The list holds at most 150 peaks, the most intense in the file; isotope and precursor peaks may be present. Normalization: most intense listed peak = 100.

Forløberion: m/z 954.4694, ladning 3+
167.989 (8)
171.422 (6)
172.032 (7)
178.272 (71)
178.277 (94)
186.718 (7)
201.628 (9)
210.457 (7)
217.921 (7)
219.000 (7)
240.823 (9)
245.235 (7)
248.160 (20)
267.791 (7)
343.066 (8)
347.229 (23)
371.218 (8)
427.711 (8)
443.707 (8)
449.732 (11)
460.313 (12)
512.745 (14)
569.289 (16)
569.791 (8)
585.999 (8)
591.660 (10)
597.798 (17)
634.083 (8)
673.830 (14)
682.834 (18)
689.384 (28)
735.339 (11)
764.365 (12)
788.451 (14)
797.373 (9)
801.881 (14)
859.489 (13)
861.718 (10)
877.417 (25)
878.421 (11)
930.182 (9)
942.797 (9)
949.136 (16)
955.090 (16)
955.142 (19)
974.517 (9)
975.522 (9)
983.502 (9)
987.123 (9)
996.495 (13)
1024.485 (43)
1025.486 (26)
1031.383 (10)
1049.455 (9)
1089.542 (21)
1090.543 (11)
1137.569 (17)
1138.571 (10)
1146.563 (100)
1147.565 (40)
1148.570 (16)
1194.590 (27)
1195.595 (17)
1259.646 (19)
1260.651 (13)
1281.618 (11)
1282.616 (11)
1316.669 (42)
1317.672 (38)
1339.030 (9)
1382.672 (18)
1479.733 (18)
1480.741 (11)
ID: SQRFSEAAFLGSTYGLGDDAVNDIVTK (very high)
Modified residues: none | Formula: C125H193N33O44 | Calculated monoisotopic mass: 2860.3879 Da | Precursor mass error: -0.5 ppm | Share of listed intensity explained: 63% | Protein: Coatomer subunit beta' (SEC27, P41811) | Residues: 762-788 | Observed mass: 2860.386 Da | Order taken from the database: S1-E6, N22-D23, T26-K27
Annotated peaks: {"1146.563": "y11+", "1024.485": "b9+", "1316.669": "y13+", "1147.565": "y11+ iso1", "1317.672": "y13+ iso1", "689.384": "y6+", "1194.590": "b11+", "1025.486": "b9+ iso1", "877.417": "b8+", "347.229": "y3+", "1089.542": "y10+", "248.160": "y2+", "1259.646": "y12+", "1479.733": "y14+", "1382.672": "b13+", "682.834": "b13-H2O++", "1195.595": "b11+ iso1", "1137.569": "b10+", "597.798": "b11++", "1148.570": "y11+ iso2", "569.289": "b10++", "788.451": "y7+", "801.881": "b15++", "512.745": "b9++", "859.489": "y8+", "996.495": "a9+", "1260.651": "y12+ iso1", "764.365": "b14-H2O++", "460.313": "y4+", "1281.618": "b12+", "1282.616": "b12+ iso1", "1480.741": "y14+ iso1", "1090.543": "y10+ iso1", "735.339": "b6+", "878.421": "b8+ iso1", "1138.571": "b10+ iso1", "975.522": "y9+ iso1", "974.517": "y9+", "569.791": "b10++ iso1"}

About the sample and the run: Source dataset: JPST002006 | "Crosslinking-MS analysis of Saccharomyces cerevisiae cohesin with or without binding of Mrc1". Material from Saccharomyces cerevisiae was analysed. Crosslinking mass spectrometry of purified Saccharomyces cerevisiae cohesin mixed with the replication fork factors Tof1-Csm3 and Chl1, with or without Mrc1, was used to map direct protein contacts between replisome components and cohesin. Crosslinked peptides were enriched by size exclusion chromatography fractionation before LC-MS. Conditions of this sample: material: purified proteins (cohesin, Tof1-Csm3, Chl1); treatment: with Mrc1; extract: size exclusion chromatography crosslink enrichment; fraction: SEC fraction 7. Digested with trypsin. Note that the instrument was Orbitrap Fusion Lumos.